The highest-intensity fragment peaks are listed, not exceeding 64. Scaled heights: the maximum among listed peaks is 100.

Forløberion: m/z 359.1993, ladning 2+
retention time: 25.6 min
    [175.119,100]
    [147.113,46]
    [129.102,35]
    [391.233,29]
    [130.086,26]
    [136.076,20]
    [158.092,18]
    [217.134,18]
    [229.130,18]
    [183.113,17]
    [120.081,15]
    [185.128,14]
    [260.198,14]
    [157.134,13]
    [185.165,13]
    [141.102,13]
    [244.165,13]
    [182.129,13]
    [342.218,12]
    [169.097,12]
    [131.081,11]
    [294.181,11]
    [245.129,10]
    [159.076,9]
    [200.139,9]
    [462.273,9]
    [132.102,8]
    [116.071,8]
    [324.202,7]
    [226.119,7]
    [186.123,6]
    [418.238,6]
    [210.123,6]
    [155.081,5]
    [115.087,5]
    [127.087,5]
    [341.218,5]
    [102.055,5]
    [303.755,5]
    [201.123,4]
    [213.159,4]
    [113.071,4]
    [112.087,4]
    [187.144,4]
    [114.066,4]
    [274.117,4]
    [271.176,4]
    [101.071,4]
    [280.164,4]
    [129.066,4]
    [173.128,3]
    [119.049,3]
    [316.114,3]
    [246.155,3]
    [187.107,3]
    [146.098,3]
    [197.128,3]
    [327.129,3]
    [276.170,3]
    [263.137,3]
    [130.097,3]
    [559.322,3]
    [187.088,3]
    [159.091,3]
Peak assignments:
- 147.113: y1
- 129.102: y1-H2O
- 391.233: y3
- 130.086: y1-NH3
- 120.081: immonium F
- 131.081: a2
- 294.181: y2
- 159.076: b2
- 462.273: y4
- 226.119: internal GPA
- 280.164: y5²⁺
- 276.170: y2-H2O
- 559.322: y5
Candidates: {"TGPAPFK": "very strong"}
Mods: none | Monoisotopic mass: 716.3857 Da | Precursor mass error: -2.3 ppm | Explained intensity: 31% | Protein match: Adenylyl cyclase-associated protein (capt, Q9VPX6) | Protein positions: 600-606 | Organism: Drosophila melanogaster | Order taken from the database: T1-G2

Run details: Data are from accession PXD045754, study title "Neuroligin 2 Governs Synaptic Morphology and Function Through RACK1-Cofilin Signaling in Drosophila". In terms of species, the sample is from Drosophila melanogaster. The study asks how Drosophila Neuroligin 2 (DNlg2) controls F-actin assembly at the neuromuscular junction. Mass spectrometry was used to find DNlg2-interacting proteins. One experiment used GFP-Trap pull-down of EGFP-tagged DNlg2 against a GFP-only control. The other used GST pull-downs of the extracellular and intracellular DNlg2 fragments incubated with adult fly head lysate. Experimental condition: extract: affinity pull-down. Enzyme used for proteolysis: trypsin. Instrument: Q Exactive (fragmentation by HCD).